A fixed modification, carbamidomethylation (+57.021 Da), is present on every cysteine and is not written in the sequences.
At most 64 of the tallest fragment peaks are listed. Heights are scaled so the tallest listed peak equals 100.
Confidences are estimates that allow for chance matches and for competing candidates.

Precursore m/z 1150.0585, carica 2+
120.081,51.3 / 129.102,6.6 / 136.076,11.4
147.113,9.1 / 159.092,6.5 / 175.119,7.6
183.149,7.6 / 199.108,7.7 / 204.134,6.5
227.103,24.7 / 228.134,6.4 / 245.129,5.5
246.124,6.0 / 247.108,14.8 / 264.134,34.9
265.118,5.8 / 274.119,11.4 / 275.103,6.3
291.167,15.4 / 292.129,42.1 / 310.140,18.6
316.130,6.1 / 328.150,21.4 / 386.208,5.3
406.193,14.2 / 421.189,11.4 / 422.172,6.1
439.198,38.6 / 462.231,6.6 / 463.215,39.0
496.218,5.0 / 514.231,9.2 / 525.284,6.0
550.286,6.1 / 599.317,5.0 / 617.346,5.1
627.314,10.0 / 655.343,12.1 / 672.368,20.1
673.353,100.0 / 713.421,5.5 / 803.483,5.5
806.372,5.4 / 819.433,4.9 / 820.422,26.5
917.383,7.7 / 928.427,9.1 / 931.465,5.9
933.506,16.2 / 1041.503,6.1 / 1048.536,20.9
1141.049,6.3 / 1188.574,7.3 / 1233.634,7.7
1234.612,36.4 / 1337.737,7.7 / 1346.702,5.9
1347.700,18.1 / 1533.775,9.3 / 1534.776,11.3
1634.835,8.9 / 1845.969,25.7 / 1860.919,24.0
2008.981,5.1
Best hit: QYFPETWLWDLFPIGN(+0.98)SGK, probability 0.99
PTMs: deamidation on N16; Calculated mass: 2298.0997 Da; Intensity explained: 76%; Cleavages seen: 15 of 18; Protein's organism: Homo sapiens; Order not fixed by the main ion series: Q1-Y2, P4-E5, P13-I14
Peak annotations: immonium F at 120.081, y(1)-H2O at 129.102, immonium Y at 136.076, y(1) at 147.113, immonium W at 159.092, int PE-CO at 199.108, y(2) at 204.134, int PE at 227.103, int FP at 245.129, a(2) at 264.134, b(2)-H2O at 274.119, b(2)-NH3 at 275.103, y(3) at 291.167, b(2) at 292.129, int PET-H2O at 310.140, int PET at 328.150, y(4) at 406.193, b(3)-H2O at 421.189, b(3)-NH3 at 422.172, b(3) at 439.198, y(5) at 463.215, int PETW at 514.231, int PETWL at 627.314, y(7)-H2O at 655.343, y(7) at 673.353, y(8) at 820.422, y(9) at 933.506, y(10) at 1048.536, p-H2O^2+ at 1141.049, y(11) at 1234.612, y(12) at 1347.700, y(13) at 1533.775, y(13) M+1 at 1534.776, y(14) at 1634.835, y(16) at 1860.919

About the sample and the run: Organism of origin: Homo sapiens. Digestion: trypsin. Fragmentation | HCD.